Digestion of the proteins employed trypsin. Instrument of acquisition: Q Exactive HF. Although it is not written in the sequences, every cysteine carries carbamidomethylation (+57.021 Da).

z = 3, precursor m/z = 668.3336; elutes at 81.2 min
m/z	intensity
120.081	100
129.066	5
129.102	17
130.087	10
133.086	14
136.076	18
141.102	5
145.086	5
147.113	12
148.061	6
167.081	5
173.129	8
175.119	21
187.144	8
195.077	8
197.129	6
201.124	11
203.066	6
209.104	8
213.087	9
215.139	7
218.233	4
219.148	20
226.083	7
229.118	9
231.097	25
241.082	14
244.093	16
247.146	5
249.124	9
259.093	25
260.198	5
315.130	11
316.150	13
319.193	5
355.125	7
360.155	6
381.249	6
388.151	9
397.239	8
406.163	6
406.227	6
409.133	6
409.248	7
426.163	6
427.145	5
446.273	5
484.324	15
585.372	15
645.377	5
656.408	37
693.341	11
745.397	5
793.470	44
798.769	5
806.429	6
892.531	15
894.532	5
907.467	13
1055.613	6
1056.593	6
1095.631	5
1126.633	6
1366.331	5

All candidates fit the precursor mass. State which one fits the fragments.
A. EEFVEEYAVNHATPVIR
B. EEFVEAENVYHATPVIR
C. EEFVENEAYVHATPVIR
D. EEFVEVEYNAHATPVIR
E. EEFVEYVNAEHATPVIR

Which one? C, EEFVENEAYVHATPVIR. A count of matched b and y ions gives 8 for A, 9 for B, 11 for C, 8 for D and 8 for E.

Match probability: 0.99
Fragment ions:
120.081,imm F
136.076,imm Y
175.119,y1
197.129,int. PV
201.124,int. VE-CO
209.104,int. HA
219.148,int. FV-CO
226.083,int. EN-H2O
229.118,int. VE
231.097,a2
241.082,b2-H2O
244.093,int. EN
247.146,int. FV
259.093,b2
315.130,int. NEA
388.151,b3-H2O
397.239,y7++
406.163,b3
484.324,y4
585.372,y5
656.408,y6
793.470,y7
892.531,y8
1055.613,y9
1126.633,y10